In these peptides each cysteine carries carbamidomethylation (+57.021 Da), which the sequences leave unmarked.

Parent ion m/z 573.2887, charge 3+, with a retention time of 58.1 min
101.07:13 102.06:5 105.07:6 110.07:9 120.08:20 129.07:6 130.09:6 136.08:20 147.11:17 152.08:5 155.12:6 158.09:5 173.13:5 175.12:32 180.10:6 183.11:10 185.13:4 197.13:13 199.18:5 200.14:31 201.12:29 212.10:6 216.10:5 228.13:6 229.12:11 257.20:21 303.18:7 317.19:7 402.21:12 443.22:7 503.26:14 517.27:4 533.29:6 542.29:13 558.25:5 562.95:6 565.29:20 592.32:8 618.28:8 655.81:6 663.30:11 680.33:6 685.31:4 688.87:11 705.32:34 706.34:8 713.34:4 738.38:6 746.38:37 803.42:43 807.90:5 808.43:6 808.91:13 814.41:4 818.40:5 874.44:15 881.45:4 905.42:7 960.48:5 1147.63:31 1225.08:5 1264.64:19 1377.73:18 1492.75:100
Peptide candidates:
* GAISTVDAEAPNFQAAR (prob. 90%)
Modified residues: none | Elemental formula: C73H116N22O26 | Calculated mass: 1716.8431 Da | Error: +0.7 ppm | Explained intensity: 20% | Backbone bonds with an ion: 6 of 16 | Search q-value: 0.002 | From protein: GH17930p (CG8278, Q961L5) | Protein positions: 66-82 | Residues whose order the peaks leave open: G1-A2, I3-E9, P11-N12, F13-Q14
Fragment matches: 101.07 a2, 102.06 immonium E, 120.08 immonium F, 129.07 b2, 158.09 y1-17, 175.12 y1, 317.19 y3, 402.21 y7(2+), 592.32 y5, 803.42 y7, 874.44 y8

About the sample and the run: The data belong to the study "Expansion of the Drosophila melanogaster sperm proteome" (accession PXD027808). organism=Drosophila melanogaster. Sperm in LDS buffer with reducing agent, 1D SDS-PAGE, in-gel trypsin digestion; nano C18 EASY-spray column, 120 min acetonitrile gradient; Q Exactive, data-dependent Top 20 MS/MS. The sample: strain: w1118; material: sperm from seminal vesicles; time: 7 days old; medium: cornmeal medium. Proteolysis was carried out with trypsin. Measured on Q Exactive.